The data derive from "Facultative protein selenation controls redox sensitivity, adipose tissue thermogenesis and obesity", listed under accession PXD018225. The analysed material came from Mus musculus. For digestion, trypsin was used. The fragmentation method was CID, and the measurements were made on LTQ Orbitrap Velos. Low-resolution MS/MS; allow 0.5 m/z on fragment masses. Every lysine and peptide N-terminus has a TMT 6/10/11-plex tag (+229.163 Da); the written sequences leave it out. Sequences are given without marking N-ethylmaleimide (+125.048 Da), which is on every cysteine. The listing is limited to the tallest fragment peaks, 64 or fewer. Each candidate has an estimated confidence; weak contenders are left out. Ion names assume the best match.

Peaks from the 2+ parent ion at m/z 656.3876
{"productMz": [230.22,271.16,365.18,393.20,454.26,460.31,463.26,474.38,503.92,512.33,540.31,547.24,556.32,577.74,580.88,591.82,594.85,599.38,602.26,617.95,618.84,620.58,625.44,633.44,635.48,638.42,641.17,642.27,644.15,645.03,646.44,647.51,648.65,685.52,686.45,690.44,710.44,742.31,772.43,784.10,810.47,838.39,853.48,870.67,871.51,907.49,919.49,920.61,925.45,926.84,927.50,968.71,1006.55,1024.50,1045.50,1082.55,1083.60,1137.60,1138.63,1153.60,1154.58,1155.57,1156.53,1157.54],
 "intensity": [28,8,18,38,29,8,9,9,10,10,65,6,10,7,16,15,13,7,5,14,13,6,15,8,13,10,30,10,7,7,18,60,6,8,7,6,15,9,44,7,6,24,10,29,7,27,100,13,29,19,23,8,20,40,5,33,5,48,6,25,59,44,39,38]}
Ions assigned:
y4 474.38
y5 602.26
y7 772.43
y8 919.49
y8^2 460.31
b1 393.20
b2 540.31
b4 710.44
b5 838.39
b6 925.45
b7 1024.50
b8 1137.60
y2-NH3 271.16
b3-H2O 635.48
b6-H2O 907.49
b7-H2O 1006.55
a1 365.18
a2 512.33
a3 625.44
a5 810.47
precursor-H2O^2 647.51
y8 13C 920.61
b8 13C 1138.63
Peptide call: YFLGQSVLR (99%)
Backbone bonds with an ion: 7 of 8 | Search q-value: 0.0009 | Source protein: PRELI domain-containing protein 1, mitochondrial (Prelid1, Q8R107) | Position in protein: 4-12 | Protein's organism: Mus musculus | Order taken from the database: L3-G4